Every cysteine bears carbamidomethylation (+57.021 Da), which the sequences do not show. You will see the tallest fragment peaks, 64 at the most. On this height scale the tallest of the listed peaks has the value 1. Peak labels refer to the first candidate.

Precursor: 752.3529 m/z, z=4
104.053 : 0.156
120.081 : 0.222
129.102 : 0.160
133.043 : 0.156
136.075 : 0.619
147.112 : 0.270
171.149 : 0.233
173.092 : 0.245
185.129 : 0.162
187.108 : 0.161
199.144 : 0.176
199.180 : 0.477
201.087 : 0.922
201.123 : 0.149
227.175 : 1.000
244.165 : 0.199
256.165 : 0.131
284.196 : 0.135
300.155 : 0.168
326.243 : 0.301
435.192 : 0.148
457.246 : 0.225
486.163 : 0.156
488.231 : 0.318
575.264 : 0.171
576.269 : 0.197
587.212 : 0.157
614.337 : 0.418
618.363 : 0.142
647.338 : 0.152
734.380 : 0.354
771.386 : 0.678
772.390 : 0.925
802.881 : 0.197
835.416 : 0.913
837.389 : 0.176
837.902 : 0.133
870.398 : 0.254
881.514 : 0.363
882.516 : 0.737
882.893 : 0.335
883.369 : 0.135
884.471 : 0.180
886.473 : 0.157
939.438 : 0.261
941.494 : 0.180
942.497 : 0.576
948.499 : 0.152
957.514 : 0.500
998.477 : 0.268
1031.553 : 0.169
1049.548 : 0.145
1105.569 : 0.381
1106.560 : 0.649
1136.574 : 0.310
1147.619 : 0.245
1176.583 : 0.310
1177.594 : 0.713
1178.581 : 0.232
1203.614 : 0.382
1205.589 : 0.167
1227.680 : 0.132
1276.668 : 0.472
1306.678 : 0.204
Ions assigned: {"y1": 147.112, "y2": 244.165, "y7": 647.338, "y9": 835.416, "y10": 998.477, "b7": 870.398, "b14^2": 802.881, "b15^2": 882.893, "b16^2": 939.438, "y1-H2O": 129.102, "imm. M": 104.053, "imm. F": 120.081, "imm. C(cam)": 133.043, "imm. Y": 136.075}
ID: DEVELHFPKPEDPACIMYTSGSTGTPK, 0.90
Modifications: only the fixed ones
Molecular formula: C131H200N32O45S2
Calculated monoisotopic mass: 3005.3787 Da
Intensity explained: 21%
Bonds covered: 9 of 26
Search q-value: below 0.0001
Precursor neutral mass: 3005.382 Da
Stretches of unproven order: D1-F7, P8-A14, T19-S20, G21-T25
Probably co-isolated: ILVAYGLPVSPDEK (2+, m/z 750.92): b2 227.175, b3 326.243, y4 488.231, y5 575.264, y7 771.386, y8 884.471, y9 941.494

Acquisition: The enzyme used for digestion was trypsin. The fragments were produced by HCD.